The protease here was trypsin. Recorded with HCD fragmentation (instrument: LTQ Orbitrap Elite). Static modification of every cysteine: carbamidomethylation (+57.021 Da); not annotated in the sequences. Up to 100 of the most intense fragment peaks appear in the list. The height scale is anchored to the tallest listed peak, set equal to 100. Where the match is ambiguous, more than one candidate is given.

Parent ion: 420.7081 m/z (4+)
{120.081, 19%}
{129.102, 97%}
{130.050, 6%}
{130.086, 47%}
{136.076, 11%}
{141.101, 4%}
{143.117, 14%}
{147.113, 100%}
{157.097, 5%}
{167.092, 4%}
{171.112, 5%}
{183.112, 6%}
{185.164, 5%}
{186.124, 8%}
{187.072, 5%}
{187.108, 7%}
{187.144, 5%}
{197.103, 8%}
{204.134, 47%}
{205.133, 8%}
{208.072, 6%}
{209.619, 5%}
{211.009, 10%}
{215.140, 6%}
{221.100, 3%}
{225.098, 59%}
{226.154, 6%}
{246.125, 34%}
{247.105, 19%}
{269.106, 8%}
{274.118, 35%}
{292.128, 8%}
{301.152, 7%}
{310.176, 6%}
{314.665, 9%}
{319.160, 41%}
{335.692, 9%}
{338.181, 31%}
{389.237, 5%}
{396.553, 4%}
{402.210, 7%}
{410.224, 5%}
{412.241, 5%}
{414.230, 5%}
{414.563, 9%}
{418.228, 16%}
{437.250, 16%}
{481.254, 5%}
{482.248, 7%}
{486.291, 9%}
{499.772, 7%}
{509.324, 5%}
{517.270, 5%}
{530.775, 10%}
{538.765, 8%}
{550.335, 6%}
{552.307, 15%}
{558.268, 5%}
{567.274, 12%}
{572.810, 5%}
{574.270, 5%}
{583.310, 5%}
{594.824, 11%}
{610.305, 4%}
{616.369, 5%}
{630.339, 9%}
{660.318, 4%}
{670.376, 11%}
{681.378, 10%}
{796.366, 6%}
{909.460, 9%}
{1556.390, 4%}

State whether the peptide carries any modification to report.
No, none to report.

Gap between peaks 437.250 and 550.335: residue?
Peak-to-peak difference 113.085; matches leucine or isoleucine (L/I), residue mass 113.084.

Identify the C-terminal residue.
K, that is, lysine.

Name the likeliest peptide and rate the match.
SHLVIMHEEGEVDGK, 99%

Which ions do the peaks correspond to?
147.113 is y1; 204.134 is y2; 319.160 is y3; 418.228 is y4; 209.619 is y4^2+; 225.098 is b2; 338.181 is b3; 437.250 is b4; 550.335 is b5; 681.378 is b6; 538.765 is b9^2+; 567.274 is b10^2+; 129.102 is y1-18; 130.086 is y1-17; 186.124 is y2-18; 187.108 is y2-17; 301.152 is y3-18; 558.268 is b10-18^2+; 197.103 is a2; 187.072 is int(EG); 269.106 is int(MH)

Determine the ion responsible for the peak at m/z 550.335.
The peak at m/z 550.335 is assigned to b5, which represents the first 5 residues (SHLVI), charge 1+.